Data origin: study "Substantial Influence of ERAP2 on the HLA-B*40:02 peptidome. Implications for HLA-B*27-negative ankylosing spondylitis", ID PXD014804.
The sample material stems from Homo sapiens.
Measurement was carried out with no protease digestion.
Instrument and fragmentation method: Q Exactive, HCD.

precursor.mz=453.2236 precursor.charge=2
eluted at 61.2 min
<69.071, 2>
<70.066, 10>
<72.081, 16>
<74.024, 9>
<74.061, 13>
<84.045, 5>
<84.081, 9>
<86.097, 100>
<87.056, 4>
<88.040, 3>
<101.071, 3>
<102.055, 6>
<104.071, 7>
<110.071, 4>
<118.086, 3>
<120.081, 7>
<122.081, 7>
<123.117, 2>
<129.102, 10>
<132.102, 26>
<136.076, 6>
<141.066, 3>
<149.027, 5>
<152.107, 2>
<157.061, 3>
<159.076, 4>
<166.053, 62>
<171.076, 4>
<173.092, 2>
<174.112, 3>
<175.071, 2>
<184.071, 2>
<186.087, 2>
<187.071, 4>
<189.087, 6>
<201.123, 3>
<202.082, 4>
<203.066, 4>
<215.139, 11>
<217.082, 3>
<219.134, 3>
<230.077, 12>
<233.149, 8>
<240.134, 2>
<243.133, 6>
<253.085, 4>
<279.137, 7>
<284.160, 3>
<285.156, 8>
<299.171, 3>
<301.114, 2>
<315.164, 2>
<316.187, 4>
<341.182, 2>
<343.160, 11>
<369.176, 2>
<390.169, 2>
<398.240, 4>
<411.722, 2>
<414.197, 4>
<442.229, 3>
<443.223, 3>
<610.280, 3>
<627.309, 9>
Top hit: NDIVNAIM[+15.9949]
P(correct): 98%
Modified residues: oxidation on M8
Formula: C37H64N10O14S
Calculated mass: 904.4324 Da
Precursor error: +0.3 ppm
Intensity explained: 55%
Assigned peaks: 72.081: imm V; 86.097: imm L/I; 87.056: a1; 88.040: imm D; 102.055: y1-CH4SO; 166.053: y1; 186.087: int NA; 202.082: a2; 215.139: y2-CH4SO; 230.077: b2; 279.137: y2; 285.156: int VNA; 299.171: int NAI; 315.164: a3; 343.160: b3; 398.240: int IVNA; 442.229: b4; 610.280: b6-NH3; 627.309: b6